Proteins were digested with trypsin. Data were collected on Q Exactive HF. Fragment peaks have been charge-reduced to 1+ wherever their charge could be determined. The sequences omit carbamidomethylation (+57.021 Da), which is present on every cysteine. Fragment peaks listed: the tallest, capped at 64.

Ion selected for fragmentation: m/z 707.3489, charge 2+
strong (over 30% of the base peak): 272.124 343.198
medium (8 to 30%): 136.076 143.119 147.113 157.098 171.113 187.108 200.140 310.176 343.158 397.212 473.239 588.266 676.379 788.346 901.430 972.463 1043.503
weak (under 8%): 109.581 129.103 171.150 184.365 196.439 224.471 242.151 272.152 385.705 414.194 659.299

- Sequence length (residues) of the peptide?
  It contains 13 residues.

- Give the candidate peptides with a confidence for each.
  VGDVAALEADYYK
Assignment confidence: 99%

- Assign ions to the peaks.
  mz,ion
129.103,a2
136.076,Imm-Y
143.119,internal-VA-CO
147.113,y1
157.098,b2
171.113,internal-VA
242.151,internal-VAA
272.124,b3
310.176,y2
343.158,internal-GDVA
473.239,y3
588.266,y4
659.299,y5
788.346,y6
901.430,y7
972.463,y8
1043.503,y9